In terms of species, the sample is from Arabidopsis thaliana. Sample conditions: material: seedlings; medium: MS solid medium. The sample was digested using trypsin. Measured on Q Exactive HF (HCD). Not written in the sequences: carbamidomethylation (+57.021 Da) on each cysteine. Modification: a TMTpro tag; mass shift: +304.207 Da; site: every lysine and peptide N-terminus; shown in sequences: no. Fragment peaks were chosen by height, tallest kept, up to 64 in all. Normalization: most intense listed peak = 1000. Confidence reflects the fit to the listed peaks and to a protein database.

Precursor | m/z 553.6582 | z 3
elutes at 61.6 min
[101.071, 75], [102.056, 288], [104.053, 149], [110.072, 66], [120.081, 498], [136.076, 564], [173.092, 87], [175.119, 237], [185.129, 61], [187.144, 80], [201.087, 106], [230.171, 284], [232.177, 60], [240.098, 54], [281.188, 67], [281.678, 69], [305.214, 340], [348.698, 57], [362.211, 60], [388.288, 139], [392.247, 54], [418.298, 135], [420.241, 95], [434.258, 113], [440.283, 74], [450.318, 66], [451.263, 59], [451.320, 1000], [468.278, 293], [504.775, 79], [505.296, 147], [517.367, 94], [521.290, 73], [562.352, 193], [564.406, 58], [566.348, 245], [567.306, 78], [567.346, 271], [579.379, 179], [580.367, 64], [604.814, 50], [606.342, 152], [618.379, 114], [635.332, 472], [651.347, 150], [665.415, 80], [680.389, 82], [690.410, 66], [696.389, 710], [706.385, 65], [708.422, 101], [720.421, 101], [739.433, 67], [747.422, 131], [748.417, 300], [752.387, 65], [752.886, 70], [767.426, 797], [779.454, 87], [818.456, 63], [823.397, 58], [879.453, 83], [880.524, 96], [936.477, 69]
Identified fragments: 451.320 y1+ +K, 579.379 y2+ +Q, 708.422 y3+ +E, 779.454 y4+ +A, 468.278 b1+ +Y, 567.346 b2+ +V, 696.389 b3+ +E, 767.426 b4+ +A, 562.352 y2-NH3+, 281.678 y2-NH3++, 690.410 y3-H2O+, 440.283 a1+, 739.433 a4+, 173.092 internal EA-CO, 185.129 internal AL, 201.087 internal EA, 101.071 immonium Q, 102.056 immonium E, 136.076 immonium Y, 305.214 cleaved tag
Putative peptide: YVEALAEQK
Certainty: 0.99
PTMs: only the fixed ones | Mass error: -0.5 ppm | Bond coverage: 8 of 8